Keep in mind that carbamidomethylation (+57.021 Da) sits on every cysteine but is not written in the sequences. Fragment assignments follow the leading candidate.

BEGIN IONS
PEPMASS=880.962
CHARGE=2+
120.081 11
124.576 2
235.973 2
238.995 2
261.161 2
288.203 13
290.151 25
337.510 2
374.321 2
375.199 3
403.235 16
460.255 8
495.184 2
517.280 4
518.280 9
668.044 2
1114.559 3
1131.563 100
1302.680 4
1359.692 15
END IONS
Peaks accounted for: {"288.203": "y2 +LR", "1131.563": "y10", "290.151": "b2 +(+43.01)-VF", "403.235": "b3 +L", "460.255": "b4 +G", "517.280": "b5 +G", "261.161": "internal-FL", "120.081": "immonium F"}
Hits:
1. (+43.01)-VFLGGLPSNVTETDLR (prob. 35%)

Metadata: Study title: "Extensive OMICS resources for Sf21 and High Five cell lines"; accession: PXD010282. Species listed for the study: Spodoptera frugiperda and Trichoplusia ni. Sample details: strain: High Five; material: cells; extract: tryptic peptides, high pH reversed-phase prefractionated; method: MaxQuant Andromeda peak list, HCD FTMS. Cleavage enzyme: trypsin. Multiply charged fragments may be listed at their singly charged m/z, since the data were charge-deconvoluted.